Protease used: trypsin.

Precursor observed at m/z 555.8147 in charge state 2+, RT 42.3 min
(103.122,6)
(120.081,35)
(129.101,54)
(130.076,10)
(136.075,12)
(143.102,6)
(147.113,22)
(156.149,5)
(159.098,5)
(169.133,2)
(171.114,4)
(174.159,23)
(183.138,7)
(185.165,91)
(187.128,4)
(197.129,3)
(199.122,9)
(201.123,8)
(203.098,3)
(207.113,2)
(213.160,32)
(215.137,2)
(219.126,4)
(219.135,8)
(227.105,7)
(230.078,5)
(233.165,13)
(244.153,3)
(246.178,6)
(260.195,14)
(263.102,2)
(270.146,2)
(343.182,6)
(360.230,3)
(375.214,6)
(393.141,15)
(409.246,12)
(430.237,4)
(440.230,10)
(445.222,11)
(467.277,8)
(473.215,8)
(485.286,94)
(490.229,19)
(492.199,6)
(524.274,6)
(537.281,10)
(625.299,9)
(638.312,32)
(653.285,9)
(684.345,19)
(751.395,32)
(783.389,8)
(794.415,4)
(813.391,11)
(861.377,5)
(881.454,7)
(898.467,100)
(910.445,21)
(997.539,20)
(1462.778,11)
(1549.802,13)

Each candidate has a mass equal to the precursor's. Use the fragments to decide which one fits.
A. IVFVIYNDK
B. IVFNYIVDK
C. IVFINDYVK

IVFINDYVK, labeled C.

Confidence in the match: secure
Explained peaks: 120.081 is F immonium; 129.101 is y1-H2O; 136.075 is Y immonium; 147.113 is y1; 185.165 is a2; 213.160 is b2; 230.078 is internal-ND; 246.178 is y2; 360.230 is b3; 393.141 is internal-NDY; 409.246 is y3; 490.229 is internal-FIND; 524.274 is y4; 638.312 is y5; 751.395 is y6; 881.454 is y7-NH3; 898.467 is y7; 997.539 is y8